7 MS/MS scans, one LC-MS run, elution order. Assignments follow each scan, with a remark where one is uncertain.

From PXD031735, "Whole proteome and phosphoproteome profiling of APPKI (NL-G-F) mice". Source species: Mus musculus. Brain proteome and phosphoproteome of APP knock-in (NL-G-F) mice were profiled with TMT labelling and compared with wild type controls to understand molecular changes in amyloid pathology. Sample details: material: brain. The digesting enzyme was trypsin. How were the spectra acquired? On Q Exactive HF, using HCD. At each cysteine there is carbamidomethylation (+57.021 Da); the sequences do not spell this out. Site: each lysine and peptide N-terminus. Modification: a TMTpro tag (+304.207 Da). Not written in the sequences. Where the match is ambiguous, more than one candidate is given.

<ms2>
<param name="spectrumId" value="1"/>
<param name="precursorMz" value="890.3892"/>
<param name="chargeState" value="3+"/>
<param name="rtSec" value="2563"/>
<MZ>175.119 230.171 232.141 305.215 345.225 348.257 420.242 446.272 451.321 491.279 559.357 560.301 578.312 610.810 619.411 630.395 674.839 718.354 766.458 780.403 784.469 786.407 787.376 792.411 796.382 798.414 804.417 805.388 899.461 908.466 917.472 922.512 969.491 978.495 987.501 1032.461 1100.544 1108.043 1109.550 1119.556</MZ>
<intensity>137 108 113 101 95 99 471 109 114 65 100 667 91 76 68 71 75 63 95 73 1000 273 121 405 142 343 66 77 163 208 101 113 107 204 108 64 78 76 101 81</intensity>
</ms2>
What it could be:
- DAS[+79.9663]PGRGSHS[+79.9663]QSSS[+79.9663]PGALTLGR: 0.15
- DAS[+79.9663]PGRGSHSQSS[+79.9663]S[+79.9663]PGALTLGR: 0.15
- DAS[+79.9663]PGRGS[+79.9663]HSQSSS[+79.9663]PGALTLGR: 0.10
- DAS[+79.9663]PGRGSHSQS[+79.9663]SS[+79.9663]PGALTLGR: 0.10
- anything else: 0.50
Positional isomers that this scan does not fully resolve.
Peaks accounted for for the first candidate:
175.119	y1
232.141	y2
305.215	intact tag
345.225	y3
420.242	b1
446.272	y4
491.279	b2
559.357	y5
560.301	b3-H3PO4
578.312	y12-H3PO4++
630.395	y6
766.458	y8-H2O
784.469	y8

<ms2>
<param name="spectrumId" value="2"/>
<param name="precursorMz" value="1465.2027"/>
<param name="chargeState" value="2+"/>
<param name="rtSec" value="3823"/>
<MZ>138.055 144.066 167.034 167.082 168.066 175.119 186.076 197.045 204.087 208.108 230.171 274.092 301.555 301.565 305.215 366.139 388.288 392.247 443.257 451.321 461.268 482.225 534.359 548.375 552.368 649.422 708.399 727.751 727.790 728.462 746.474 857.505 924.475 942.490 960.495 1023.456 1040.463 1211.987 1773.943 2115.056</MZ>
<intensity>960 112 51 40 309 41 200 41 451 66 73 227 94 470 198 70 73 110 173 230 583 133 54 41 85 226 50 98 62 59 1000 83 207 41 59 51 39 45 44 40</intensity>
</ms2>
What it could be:
- SS[+79.9663]PPATDPGPVPSSPS[+79.9663]QEPPTK at M+1: 0.25
- SS[+79.9663]PPATDPGPVPSS[+79.9663]PSQEPPTK at M+1: 0.20
- SS[+79.9663]PPATDPGPVPS[+79.9663]SPSQEPPTK at M+1: 0.15
- SSPPATDPGPVPSS[+79.9663]PS[+79.9663]QEPPTK at M+1: 0.10
- anything else: 0.30
Positional isomers that this scan does not fully resolve.
Peaks accounted for for the first candidate:
305.215	intact tag
392.247	b1
451.321	y1
461.268	b2-H3PO4
482.225	internal PPATD
534.359	y2-H2O
552.368	y2
649.422	y3
728.462	y4-H2O
746.474	y4
857.505	y5-H2O
942.490	b7-H3PO4
1040.463	b7

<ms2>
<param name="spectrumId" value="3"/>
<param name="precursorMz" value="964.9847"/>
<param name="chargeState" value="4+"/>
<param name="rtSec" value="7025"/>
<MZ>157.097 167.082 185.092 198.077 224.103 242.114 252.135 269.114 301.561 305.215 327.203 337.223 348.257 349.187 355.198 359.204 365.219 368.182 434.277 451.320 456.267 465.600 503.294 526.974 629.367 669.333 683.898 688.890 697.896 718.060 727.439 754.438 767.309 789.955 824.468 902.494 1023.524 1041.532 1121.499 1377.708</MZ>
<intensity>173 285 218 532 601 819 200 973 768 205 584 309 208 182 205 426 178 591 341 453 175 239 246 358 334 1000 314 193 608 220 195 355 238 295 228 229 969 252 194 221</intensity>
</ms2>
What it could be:
- RLNNLSPASHLAS[+79.9663]SSPPPGLPSGLPSGLPSGS[+79.9663]PSR at M+1: 0.40
- RLNNLSPASHLASSS[+79.9663]PPPGLPSGLPSGLPSGS[+79.9663]PSR at M+1: 0.30
- RLNNLSPASHLASS[+79.9663]SPPPGLPSGLPSGLPSGS[+79.9663]PSR at M+1: 0.10
- anything else: 0.20
Positional isomers that this scan does not fully resolve.
Peaks accounted for for the first candidate:
224.103	internal PSG-H2O
242.114	internal PSG
252.135	internal PPG
305.215	intact tag
349.187	internal PPPG
355.198	internal GLPS
359.204	y3
365.219	internal PPGL
465.600	b10+++
503.294	b11+++
526.974	b12+++
629.367	b9++
669.333	y7-H3PO4
688.890	b10-H2O++
697.896	b10++
754.438	b11++
767.309	y7
789.955	b12++
824.468	b13-H3PO4++
1023.524	y11-H3PO4
1121.499	y11
1377.708	y15-H3PO4

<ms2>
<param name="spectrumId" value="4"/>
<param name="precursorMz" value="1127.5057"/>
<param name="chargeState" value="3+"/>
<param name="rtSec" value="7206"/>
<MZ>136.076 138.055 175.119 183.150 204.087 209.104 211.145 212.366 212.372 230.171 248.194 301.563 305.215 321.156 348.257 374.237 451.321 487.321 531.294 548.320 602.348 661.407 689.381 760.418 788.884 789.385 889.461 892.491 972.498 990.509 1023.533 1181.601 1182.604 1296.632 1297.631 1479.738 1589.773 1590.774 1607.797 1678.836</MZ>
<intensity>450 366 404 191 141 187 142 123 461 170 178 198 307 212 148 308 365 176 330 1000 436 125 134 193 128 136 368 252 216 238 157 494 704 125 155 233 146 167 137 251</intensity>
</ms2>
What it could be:
- S[+79.9663]LDSAETYSQHAQS[+79.9663]LDGTMGSSIPLYR at M+2: 0.85
- S[+79.9663]LDSAETYS[+79.9663]QHAQSLDGTMGSSIPLYR at M+2: 0.05
- S[+79.9663]LDSAETY[+79.9663]SQHAQSLDGTMGSSIPLYR at M+2: 0.05
Positional isomers that this scan does not fully resolve.
Backbone bonds with an ion: 7 of 26; Protein's organism: Mus musculus; Stretches of unproven order: S1-L15, G17-T18, G20-S22, P24-Y26
Peaks accounted for for the first candidate:
136.076	Y immonium
175.119	y1
183.150	internal IP-CO
209.104	internal HA
211.145	internal IP
305.215	intact tag
321.156	y2-NH3
487.321	b2-H3PO4
531.294	y4-NH3
548.320	y4
602.348	b3-H3PO4
661.407	y5
689.381	b4-H3PO4
760.418	b5-H3PO4
788.884	b12-H3PO4++
789.385	b12-H3PO4++ isotope
889.461	b6-H3PO4
892.491	y8
990.509	b7-H3PO4
1023.533	y9
1181.601	y11
1182.604	y11 isotope
1296.632	y12
1297.631	y12 isotope

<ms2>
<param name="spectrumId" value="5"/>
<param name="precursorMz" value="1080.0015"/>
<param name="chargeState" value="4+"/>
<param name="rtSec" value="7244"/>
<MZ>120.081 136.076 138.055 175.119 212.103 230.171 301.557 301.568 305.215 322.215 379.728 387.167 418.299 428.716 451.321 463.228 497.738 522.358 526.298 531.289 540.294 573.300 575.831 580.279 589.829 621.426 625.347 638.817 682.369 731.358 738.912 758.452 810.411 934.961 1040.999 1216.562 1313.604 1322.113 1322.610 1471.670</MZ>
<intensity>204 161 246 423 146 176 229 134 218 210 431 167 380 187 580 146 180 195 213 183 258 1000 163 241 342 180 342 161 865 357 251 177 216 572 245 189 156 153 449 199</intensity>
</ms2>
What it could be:
- RLS[+79.9663]DSSFVANLPNGYMPDLQRPESSSSSPAS[+79.9663]PATER at M+2: 0.85
- anything else: 0.15
Backbone bonds with an ion: 5 of 35; Protein's organism: Mus musculus; Stretches of unproven order: R1-D4, S5-V8, A9-N10, L11-S31, P32-E35
Peaks accounted for:
120.081	F immonium
136.076	Y immonium
175.119	y1
212.103	internal PN
305.215	intact tag
322.215	b3-H3PO4++
379.728	b4-H3PO4++
428.716	b4++
463.228	b5-H2O++
540.294	b7-H3PO4++
573.300	y5
580.279	b7-H2O++
589.829	b8-H3PO4++
625.347	b9-H3PO4++
638.817	b8++
682.369	b10-H3PO4++
731.358	b10++
738.912	b11-H3PO4++
758.452	b4-H3PO4
810.411	y8-H3PO4
934.961	y18-H3PO4++
1040.999	y20-H3PO4++
1216.562	y23-H3PO4++
1322.113	y25-H3PO4++
1322.610	y25-H3PO4++ isotope
1471.670	y15-H3PO4

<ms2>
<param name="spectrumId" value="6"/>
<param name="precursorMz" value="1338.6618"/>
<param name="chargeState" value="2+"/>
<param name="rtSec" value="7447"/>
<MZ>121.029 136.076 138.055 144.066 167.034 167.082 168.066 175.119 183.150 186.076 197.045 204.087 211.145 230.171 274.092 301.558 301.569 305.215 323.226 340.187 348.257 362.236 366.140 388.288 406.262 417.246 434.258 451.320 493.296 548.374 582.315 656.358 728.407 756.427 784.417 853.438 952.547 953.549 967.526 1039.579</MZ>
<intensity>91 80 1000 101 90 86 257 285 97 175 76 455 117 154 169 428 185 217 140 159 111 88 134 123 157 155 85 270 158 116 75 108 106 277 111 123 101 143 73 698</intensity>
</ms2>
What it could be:
- TSYQS[+79.9663]LTELNDSPVPLELER at M+1: 0.85
- TSYQSLT[+79.9663]ELNDSPVPLELER at M+1: 0.15
Positional isomers that this scan does not fully resolve.
Backbone bonds with an ion: 9 of 19; Protein's organism: Mus musculus; Stretches of unproven order: S5-D11, P13-V14, P15-E17, L18-E19
Peaks accounted for for the first candidate:
136.076	Y immonium
175.119	y1
305.215	intact tag
340.187	internal PLE
406.262	b1
417.246	y3
493.296	b2
582.315	internal PLELE
656.358	b3
756.427	y6
784.417	b4
853.438	b5-H3PO4
952.547	y8
953.549	y8 isotope
1039.579	y9

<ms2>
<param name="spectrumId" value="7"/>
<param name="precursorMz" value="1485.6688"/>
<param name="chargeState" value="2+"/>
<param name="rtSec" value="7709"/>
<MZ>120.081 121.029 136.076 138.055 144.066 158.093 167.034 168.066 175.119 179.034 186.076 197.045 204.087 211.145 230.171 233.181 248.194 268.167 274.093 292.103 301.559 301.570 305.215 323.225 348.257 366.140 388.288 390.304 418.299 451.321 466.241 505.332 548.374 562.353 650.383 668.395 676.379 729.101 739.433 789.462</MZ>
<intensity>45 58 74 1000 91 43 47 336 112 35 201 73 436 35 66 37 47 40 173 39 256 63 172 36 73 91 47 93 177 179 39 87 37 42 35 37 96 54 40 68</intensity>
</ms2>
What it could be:
- LSYAS[+79.9663]AESLETM[+15.9949]S[+79.9663]EAELPLGFSR at M+2: 0.25
- LSYAS[+79.9663]AESLET[+79.9663]M[+15.9949]SEAELPLGFSR at M+2: 0.20
- LSYAS[+79.9663]AES[+79.9663]LETM[+15.9949]SEAELPLGFSR at M+2: 0.15
- LSYASAES[+79.9663]LETM[+15.9949]S[+79.9663]EAELPLGFSR at M+2: 0.10
- anything else: 0.30
Positional isomers that this scan does not fully resolve.
Peaks accounted for for the first candidate:
120.081	F immonium
136.076	Y immonium
158.093	y1-NH3
175.119	y1
268.167	internal PLG
305.215	intact tag
390.304	a1
418.299	b1
466.241	y4
505.332	b2
650.383	b3-H2O
668.395	b3
676.379	y6
739.433	b4
789.462	y7